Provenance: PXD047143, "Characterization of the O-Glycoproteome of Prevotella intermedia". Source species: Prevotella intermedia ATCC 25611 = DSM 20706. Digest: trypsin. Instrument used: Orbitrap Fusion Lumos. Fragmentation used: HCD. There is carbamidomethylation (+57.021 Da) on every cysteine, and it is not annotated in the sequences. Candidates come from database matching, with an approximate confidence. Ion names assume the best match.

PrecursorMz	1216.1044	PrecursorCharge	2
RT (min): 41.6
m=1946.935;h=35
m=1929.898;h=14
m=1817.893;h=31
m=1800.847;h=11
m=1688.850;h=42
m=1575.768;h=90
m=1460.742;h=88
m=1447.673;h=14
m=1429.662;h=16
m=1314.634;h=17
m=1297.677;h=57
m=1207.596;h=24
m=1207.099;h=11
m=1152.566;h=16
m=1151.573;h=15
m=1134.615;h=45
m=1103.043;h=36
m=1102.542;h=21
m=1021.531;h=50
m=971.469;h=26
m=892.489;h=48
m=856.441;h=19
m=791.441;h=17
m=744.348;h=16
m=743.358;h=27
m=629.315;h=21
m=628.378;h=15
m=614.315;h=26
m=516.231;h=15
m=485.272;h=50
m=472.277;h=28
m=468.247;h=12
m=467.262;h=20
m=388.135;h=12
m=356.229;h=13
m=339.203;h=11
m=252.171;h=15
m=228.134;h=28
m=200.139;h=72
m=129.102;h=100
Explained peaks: 472.28 -> y4 | 628.38 -> y5 +R | 791.44 -> y6 +Y | 892.49 -> y7 +T | 1021.53 -> y8 +E | 1134.62 -> y9 +I | 1297.68 -> y10 +Y | 1460.74 -> y11 +Y | 1575.77 -> y12 +D | 1688.85 -> y13 +I | 1817.89 -> y14 +E | 1946.94 -> y15 +E | 1102.54 -> y17++ +KE | 228.13 -> b2 +NL | 356.23 -> b3 +K | 485.27 -> b4 +E | 614.32 -> b5 +E | 743.36 -> b6 +E | 856.44 -> b7 +I | 971.47 -> b8 +D | 129.10 -> y1-H2O | 1929.90 -> y15-NH3 | 339.20 -> b3-NH3 | 467.26 -> b4-H2O | 468.25 -> b4-NH3 | 200.14 -> a2 | 1207.10 -> parent-H2O++ | 1207.60 -> parent-NH3++ | 388.14 -> internal EEE | 516.23 -> internal KEEE | 1103.04 -> y17++ iso1
Interpretation: NLKEEEIDYYIETYRPLDK, 99%
Precursor error: -0.5 ppm | Explained intensity: 89% | Backbone bonds with an ion: 14 of 18 | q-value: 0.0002